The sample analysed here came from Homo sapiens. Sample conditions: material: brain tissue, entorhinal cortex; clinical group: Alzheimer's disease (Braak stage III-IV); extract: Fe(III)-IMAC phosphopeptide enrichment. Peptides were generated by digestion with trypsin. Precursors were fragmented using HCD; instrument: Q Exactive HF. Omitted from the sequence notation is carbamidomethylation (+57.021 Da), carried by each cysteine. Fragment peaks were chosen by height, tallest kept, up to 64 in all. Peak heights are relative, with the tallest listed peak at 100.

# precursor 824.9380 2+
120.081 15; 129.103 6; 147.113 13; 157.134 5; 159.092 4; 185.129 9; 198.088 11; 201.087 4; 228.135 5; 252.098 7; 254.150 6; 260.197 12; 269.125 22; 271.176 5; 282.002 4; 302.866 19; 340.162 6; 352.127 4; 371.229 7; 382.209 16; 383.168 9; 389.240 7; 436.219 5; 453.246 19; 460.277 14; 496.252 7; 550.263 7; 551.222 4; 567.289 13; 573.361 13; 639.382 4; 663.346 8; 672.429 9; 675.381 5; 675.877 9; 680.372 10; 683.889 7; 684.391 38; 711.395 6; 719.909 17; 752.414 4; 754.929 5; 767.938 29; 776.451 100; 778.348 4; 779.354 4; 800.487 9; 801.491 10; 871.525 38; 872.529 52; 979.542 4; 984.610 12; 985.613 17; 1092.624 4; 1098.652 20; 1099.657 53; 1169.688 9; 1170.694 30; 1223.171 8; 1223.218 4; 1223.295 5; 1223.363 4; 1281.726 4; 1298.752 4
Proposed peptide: LAS[Phospho]QANIAQVLAELK - very high, 99%
Mods: phosphorylation on S3 | Formula: C69H122N19O25P | Explained intensity: 34% | Backbone bonds with an ion: 13 of 14 | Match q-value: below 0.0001 | Precursor neutral mass: 1647.861 Da | Order not shown by the fragments: L1-A2
Assignments:
129.10  y1-H2O+
147.11  y1+
157.13  a2+
185.13  b2+
254.15  b3-H3PO4+
260.20  y2+
352.13  b3+
371.23  y3-H2O+
382.21  b4-H3PO4+
389.24  y3+
453.25  b5-H3PO4+
460.28  y4+
551.22  b5+
567.29  b6-H3PO4+
573.36  y5+
672.43  y6+
680.37  b7-H3PO4+
683.89  y13-H3PO4++
778.35  b7+
800.49  y7+
801.49  y7+ isotope
871.53  y8+
984.61  y9+
1098.65  y10+
1169.69  y11+